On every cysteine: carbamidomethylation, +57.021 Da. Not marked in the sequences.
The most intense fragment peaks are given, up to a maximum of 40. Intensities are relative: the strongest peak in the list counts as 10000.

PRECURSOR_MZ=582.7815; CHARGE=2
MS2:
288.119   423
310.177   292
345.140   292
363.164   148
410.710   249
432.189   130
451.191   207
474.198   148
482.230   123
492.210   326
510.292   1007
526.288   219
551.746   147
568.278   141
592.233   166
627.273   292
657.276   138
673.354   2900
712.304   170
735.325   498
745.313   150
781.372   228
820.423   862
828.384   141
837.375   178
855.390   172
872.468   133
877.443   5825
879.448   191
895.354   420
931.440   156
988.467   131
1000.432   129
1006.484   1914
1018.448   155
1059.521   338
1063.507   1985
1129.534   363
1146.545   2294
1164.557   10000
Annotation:
  1164.557 p
  877.443 y6
  673.354 y4
  1063.507 y8
  1006.484 y7
  510.292 y3
  820.423 y5
  288.119 b3
  492.210 b5
  310.177 y2
  345.140 b4
  410.710 y5++
  837.375 b7-H2O
  855.390 b7
  1018.448 b8
  474.198 b5-H2O
  568.278 internal GFYK(lac)
  988.467 y7-H2O
  1000.432 b8-H2O
Call: TGEGFYK(lac)YK [0.75]

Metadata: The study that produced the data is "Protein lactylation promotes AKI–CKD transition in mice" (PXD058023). Sample source (organism): Mus musculus. For digestion, trypsin was used. Instrument used: timsTOF Pro. The software merged each recognised isotope cluster into one peak at charge 1.